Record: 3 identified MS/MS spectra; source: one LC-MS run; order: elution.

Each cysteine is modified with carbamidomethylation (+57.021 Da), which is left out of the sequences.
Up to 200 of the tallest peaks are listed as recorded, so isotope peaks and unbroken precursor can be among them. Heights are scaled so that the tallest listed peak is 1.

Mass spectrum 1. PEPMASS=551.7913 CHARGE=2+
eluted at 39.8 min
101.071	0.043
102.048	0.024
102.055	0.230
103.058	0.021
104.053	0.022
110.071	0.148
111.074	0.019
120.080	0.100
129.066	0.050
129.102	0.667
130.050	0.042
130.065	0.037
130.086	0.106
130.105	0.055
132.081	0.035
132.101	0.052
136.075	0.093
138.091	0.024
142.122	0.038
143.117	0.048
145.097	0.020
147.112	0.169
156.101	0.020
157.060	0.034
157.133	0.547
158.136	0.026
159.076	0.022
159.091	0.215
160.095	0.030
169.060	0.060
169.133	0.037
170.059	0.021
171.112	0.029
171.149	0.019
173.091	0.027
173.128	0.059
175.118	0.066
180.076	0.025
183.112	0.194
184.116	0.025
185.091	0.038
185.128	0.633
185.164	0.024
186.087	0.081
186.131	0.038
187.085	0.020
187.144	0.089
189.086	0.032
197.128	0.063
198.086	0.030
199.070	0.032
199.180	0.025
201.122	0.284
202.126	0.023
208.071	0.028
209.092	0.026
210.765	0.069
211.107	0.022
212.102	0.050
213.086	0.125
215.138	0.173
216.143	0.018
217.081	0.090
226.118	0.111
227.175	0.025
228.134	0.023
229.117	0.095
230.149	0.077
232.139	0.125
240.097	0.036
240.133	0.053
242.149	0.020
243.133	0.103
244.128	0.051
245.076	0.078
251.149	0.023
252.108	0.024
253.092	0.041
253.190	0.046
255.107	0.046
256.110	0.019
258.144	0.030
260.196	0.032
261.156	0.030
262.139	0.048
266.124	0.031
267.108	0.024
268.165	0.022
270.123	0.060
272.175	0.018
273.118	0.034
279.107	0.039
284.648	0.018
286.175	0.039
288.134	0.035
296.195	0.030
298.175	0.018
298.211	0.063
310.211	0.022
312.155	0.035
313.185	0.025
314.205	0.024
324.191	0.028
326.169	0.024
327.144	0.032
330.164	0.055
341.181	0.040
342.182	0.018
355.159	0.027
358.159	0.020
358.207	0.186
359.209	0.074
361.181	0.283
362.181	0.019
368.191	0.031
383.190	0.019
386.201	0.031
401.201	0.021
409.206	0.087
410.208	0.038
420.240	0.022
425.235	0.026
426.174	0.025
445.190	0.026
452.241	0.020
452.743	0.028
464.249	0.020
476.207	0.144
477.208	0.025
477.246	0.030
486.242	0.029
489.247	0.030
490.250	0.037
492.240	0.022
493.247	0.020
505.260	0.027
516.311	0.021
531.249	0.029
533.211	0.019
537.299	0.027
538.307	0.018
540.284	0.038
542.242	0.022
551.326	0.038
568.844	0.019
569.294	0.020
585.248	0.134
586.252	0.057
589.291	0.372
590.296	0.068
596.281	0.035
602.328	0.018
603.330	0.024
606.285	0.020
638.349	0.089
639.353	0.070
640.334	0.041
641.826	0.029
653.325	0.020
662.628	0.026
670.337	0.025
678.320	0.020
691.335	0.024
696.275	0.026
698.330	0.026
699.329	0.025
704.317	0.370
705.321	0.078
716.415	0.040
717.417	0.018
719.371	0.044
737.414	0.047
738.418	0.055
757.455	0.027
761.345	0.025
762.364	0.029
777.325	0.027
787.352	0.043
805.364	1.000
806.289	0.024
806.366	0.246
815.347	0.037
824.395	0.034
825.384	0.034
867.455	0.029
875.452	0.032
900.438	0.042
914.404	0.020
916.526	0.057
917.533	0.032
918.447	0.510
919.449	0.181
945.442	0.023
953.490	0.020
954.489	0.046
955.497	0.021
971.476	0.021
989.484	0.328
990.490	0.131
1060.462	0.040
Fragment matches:
* 175.118 = y1 +R
* 232.139 = y2 +G
* 361.181 = y3 +E
* 476.207 = y4 +D
* 589.291 = y5 +L
* 704.317 = y6 +D
* 805.364 = y7 +T
* 918.447 = y8 +I
* 989.484 = y9 +A
* 185.128 = b2 +IA
* 298.211 = b3 +I
* 787.352 = y7-H2O
* 900.438 = y8-H2O
* 971.476 = y9-H2O
* 486.242 = y9-H2O^2+
* 157.133 = a2
* 187.144 = IT-CO internal
* 189.086 = TD-CO internal
* 197.128 = IT-H2O internal
* 199.070 = TD-H2O internal
* 201.122 = DL-CO internal
* 215.138 = IT internal
* 217.081 = TD internal
* 229.117 = DL internal
* 245.076 = DE internal
* 268.165 = AIT-H2O internal
* 286.175 = AIT internal
* 312.155 = ITD-H2O internal
* 330.164 = ITD internal
* 358.159 = LDE internal
* 401.201 = AITD internal
* 445.190 = TDLD internal
* 102.055 = E immonium
* 103.058 = E immonium isotope
* 158.136 = a2 isotope
* 186.131 = b2 isotope
* 202.126 = DL-CO internal isotope
* 216.143 = IT internal isotope
* 362.181 = y3 isotope
* 477.208 = y4 isotope
* 590.296 = y5 isotope
* 705.321 = y6 isotope
* 806.366 = y7 isotope
* 919.449 = y8 isotope
* 990.490 = y9 isotope
Rank 1: IAITDLDEGR
Probability correct: 0.99
Alternatives: none
Precursor mass error: +1.3 ppm; Bond coverage: 9 of 9; Precursor neutral mass: 1101.568 Da

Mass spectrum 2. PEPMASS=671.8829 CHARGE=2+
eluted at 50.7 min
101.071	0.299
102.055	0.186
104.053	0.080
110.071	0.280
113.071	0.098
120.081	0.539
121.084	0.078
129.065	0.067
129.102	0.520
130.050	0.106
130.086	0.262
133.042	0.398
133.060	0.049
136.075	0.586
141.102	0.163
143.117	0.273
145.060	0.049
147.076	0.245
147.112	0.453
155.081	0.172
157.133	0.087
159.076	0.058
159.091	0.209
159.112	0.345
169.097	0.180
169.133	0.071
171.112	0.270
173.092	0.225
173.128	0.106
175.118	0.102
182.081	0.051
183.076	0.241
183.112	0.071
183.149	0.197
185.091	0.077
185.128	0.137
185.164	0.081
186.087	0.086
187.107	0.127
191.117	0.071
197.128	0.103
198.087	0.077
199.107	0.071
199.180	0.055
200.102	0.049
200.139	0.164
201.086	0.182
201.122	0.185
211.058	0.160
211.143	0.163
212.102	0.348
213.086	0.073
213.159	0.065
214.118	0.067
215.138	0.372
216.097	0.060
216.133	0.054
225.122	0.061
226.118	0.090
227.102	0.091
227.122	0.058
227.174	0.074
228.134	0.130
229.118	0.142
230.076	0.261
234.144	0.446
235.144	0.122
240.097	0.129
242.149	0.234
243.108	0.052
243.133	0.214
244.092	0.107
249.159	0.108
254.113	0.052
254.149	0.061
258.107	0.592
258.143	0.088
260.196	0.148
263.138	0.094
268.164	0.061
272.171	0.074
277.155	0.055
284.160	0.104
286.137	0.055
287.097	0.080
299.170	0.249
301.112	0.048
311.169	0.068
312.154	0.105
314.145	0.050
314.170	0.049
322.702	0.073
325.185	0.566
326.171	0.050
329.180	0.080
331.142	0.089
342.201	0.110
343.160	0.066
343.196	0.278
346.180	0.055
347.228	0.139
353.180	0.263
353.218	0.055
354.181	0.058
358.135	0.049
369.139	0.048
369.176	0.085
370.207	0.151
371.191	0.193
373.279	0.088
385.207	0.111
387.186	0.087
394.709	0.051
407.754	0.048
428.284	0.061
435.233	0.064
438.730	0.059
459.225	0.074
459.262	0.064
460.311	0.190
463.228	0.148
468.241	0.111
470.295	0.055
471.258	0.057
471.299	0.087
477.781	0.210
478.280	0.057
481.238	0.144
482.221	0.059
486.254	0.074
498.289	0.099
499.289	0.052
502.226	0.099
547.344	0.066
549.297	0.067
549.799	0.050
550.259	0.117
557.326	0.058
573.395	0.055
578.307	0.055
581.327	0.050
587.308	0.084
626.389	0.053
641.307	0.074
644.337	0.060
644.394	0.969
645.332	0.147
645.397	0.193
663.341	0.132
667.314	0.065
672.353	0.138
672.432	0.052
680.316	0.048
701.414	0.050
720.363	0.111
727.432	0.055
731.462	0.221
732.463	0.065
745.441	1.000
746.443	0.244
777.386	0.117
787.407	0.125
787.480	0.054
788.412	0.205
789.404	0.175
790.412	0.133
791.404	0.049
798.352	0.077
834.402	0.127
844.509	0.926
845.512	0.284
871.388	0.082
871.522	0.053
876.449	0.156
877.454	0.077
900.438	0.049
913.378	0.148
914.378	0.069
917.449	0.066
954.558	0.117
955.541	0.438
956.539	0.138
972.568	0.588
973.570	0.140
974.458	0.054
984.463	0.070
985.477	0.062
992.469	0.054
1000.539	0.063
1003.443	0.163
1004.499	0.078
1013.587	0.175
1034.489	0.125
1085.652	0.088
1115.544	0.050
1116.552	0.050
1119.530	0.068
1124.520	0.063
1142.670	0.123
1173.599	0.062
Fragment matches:
* 147.112 = y1 +K
* 260.196 = y2 +L
* 373.279 = y3 +L
* 460.311 = y4 +S
* 547.344 = y5 +S
* 644.394 = y6 +P
* 322.702 = y6^2+
* 745.441 = y7 +T
* 844.509 = y8 +V
* 972.568 = y9 +Q
* 1085.652 = y10 +L
* 1142.670 = y11 +G
* 201.086 = b2 +EA
* 258.107 = b3 +G
* 371.191 = b4 +L
* 129.102 = y1-H2O
* 130.086 = y1-NH3
* 626.389 = y6-H2O
* 727.432 = y7-H2O
* 954.558 = y9-H2O
* 955.541 = y9-NH3
* 477.781 = y9-H2O^2+
* 183.076 = b2-H2O
* 240.097 = b3-H2O
* 353.180 = b4-H2O
* 481.238 = b5-H2O
* 482.221 = b5-NH3
* 102.055 = a1
* 173.092 = a2
* 343.196 = a4
* 242.149 = AGL internal
* 286.137 = TPS internal
* 299.170 = GLQ internal
* 311.169 = QVT-H2O internal
* 329.180 = QVT internal
* 370.207 = AGLQ internal
* 385.207 = VTPS internal
* 498.289 = PSSLL internal
* 101.071 = Q immonium
* 354.181 = b4-H2O isotope
* 478.280 = y9-H2O^2+ isotope
* 499.289 = PSSLL internal isotope
* 645.397 = y6 isotope
* 746.443 = y7 isotope
* 845.512 = y8 isotope
* 956.539 = y9-NH3 isotope
* 973.570 = y9 isotope
Rank 1: EAGLQVTPSSLLK
Probability correct: 0.99
Alternatives: none
Precursor mass error: +0.6 ppm; Bond coverage: 11 of 12; Precursor neutral mass: 1341.751 Da

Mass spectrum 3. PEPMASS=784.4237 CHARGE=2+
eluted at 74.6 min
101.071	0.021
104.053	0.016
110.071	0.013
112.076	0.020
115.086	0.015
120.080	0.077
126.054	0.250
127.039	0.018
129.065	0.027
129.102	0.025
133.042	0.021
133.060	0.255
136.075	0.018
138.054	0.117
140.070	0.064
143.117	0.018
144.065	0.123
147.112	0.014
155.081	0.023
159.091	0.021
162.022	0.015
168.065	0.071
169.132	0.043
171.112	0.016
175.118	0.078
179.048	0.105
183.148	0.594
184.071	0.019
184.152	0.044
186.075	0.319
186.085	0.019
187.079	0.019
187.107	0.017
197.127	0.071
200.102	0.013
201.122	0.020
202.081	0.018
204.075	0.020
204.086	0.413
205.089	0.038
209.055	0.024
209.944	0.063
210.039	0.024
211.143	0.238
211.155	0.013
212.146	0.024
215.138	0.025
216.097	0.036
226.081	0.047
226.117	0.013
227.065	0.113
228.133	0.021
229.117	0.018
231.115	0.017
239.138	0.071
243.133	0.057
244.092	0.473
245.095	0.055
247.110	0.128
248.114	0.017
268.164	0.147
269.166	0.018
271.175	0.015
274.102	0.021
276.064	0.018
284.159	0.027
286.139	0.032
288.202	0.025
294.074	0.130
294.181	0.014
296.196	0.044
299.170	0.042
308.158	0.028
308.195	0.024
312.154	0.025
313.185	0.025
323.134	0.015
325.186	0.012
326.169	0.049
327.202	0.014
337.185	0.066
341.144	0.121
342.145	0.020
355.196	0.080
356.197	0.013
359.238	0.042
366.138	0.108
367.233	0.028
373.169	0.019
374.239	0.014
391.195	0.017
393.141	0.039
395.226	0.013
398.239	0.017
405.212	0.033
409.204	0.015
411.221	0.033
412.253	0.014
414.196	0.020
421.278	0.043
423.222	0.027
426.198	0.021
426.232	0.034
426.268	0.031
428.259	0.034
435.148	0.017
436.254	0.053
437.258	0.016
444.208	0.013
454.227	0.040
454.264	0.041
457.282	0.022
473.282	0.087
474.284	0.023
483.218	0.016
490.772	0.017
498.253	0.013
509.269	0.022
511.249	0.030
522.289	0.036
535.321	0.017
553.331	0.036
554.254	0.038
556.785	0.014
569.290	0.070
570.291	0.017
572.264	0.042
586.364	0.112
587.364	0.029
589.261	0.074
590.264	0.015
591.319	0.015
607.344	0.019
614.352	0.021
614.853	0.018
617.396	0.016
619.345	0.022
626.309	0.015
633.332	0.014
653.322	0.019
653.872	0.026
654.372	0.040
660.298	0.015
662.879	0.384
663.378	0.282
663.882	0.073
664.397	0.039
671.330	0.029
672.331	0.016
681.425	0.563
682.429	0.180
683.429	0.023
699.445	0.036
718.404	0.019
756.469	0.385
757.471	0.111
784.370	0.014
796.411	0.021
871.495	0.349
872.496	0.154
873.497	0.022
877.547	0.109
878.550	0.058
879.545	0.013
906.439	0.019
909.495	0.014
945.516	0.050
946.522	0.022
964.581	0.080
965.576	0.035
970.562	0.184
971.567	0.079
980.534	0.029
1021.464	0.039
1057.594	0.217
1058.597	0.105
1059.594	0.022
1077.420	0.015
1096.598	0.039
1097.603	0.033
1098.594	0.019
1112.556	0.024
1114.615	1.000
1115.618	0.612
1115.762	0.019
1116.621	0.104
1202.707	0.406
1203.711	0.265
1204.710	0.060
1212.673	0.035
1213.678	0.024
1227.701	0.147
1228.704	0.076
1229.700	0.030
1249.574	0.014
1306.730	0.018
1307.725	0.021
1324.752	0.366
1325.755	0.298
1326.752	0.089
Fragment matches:
* 175.118 = y1 +R
* 288.202 = y2 +L
* 359.238 = y3 +A
* 473.282 = y4 +N
* 586.364 = y5 +L
* 699.445 = y6 +L
* 756.469 = y7 +G
* 871.495 = y8 +D
* 436.254 = y8^2+
* 970.562 = y9 +V
* 1057.594 = y10 +S
* 1114.615 = y11 +G
* 1227.701 = y12 +I
* 614.352 = y12^2+
* 1324.752 = y13 +P
* 662.879 = y13^2+
* 244.092 = b2 +DQ
* 341.144 = b3 +P
* 454.227 = b4 +I
* 511.249 = b5 +G
* 271.175 = y2-NH3
* 1096.598 = y11-H2O
* 1306.730 = y13-H2O
* 1307.725 = y13-NH3
* 653.872 = y13-H2O^2+
* 654.372 = y13-NH3^2+
* 226.081 = b2-H2O
* 227.065 = b2-NH3
* 323.134 = b3-H2O
* 216.097 = a2
* 426.232 = a4
* 143.117 = IG-CO internal
* 171.112 = IG internal
* 183.148 = PI-CO internal
* 186.085 = NA internal
* 187.107 = SV internal
* 211.143 = PI internal
* 226.117 = QP internal
* 228.133 = LN internal
* 268.164 = PIG internal
* 286.139 = DGL internal
* 299.170 = LNA internal
* 355.196 = PIGS internal
* 398.239 = GLLN internal
* 412.253 = LLNA internal
* 454.264 = PIGSV internal
* 569.290 = PIGSVD internal
* 101.071 = Q immonium
* 184.152 = PI-CO internal isotope
* 212.146 = PI internal isotope
* 245.095 = b2 isotope
* 269.166 = PIG internal isotope
* 342.145 = b3 isotope
* 356.197 = PIGS internal isotope
* 474.284 = y4 isotope
* 570.291 = PIGSVD internal isotope
* 587.364 = y5 isotope
* 614.853 = y12^2+ isotope
* 663.378 = y13^2+ isotope
* 663.882 = y13^2+ 2nd isotope
* 757.471 = y7 isotope
* 872.496 = y8 isotope
* 873.497 = y8 2nd isotope
* 971.567 = y9 isotope
* 1058.597 = y10 isotope
* 1059.594 = y10 2nd isotope
* 1097.603 = y11-H2O isotope
* 1115.618 = y11 isotope
* 1116.621 = y11 2nd isotope
* 1228.704 = y12 isotope
* 1229.700 = y12 2nd isotope
* 1325.755 = y13 isotope
* 1326.752 = y13 2nd isotope
Rank 1: DQPIGSVDGLLNALR
Probability correct: 0.99
Alternatives: none
Precursor mass error: -2.4 ppm; Bond coverage: 13 of 14; Precursor neutral mass: 1566.833 Da

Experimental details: The sample analysed here came from Actinia fragacea. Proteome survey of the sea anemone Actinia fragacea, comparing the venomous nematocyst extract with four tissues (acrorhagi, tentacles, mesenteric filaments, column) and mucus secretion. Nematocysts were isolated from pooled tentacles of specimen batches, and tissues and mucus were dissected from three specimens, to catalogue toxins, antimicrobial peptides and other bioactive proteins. Sample conditions: extract: SDT buffer protein extract, trypsin digest. Digest: trypsin. Analysis was carried out on Q Exactive HF.